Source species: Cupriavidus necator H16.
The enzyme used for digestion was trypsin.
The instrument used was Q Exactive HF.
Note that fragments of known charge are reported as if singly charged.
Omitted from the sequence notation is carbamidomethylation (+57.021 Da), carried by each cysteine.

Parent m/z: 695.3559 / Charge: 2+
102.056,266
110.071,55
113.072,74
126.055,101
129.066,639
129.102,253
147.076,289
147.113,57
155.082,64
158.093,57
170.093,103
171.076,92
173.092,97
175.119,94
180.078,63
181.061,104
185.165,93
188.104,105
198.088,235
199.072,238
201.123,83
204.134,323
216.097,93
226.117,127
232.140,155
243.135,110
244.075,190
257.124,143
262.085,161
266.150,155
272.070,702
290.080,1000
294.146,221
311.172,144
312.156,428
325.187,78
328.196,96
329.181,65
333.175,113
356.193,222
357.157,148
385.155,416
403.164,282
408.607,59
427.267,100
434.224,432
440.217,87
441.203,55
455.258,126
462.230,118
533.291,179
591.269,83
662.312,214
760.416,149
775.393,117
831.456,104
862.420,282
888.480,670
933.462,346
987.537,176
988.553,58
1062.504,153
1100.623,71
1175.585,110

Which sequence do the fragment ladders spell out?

The neutral mass of the precursor (m/z 695.3559, 2+) is 1388.697 Da.

Here is the y series, read from the C-terminus and starting from water plus a proton (19.018):
y1 147.113: +128.095 = K
y2 204.134: +57.021 = G
y3 333.175: +129.041 = E
y4 434.224: +101.049 = T
y5 533.291: +99.067 = V
y ion 760.416: +227.125 = a gap consistent with A + R, or L/I + N, or Q + V
y ion 831.456: +71.040 = A
y ion 888.480: +57.024 = G
y ion 987.537: +99.057 = V
y ion 1100.623: +113.086 = L/I
Subtract the last y ion from the whole peptide (MH+): 289.08 = a gap consistent with C(+57.02) + E

From a start of one proton (1.007), the b ions read from the N-terminal end:
b2 290.080: +289.073 = a gap consistent with C(+57.02) + E
b3 403.164: +113.084 = L/I

These steps get as far as [289.073]LVGA[227.125]VTEGK, leaving the gaps open. Read L as L or I.

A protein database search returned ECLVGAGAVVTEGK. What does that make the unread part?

The gap of 289.073 is EC(+57.02), calculated 289.073.
The gap of 227.125 is GAV, calculated 227.127.
Peptide mass: 1388.697 Da (calculated).

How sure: 99%
Assigned peaks: y1 (147.11); y2 (204.13); y3 (333.18); y4 (434.22); y5 (533.29); y8 (760.42); y9 (831.46); y10 (888.48); y11 (987.54); y12 (1100.62); b2 (290.08); b3 (403.16); y1-H2O (129.10); b2-H2O (272.07); b3-H2O (385.16); a1 (102.06); a2 (262.09); int GA (129.07); int VT (201.12); int GAGA (257.12)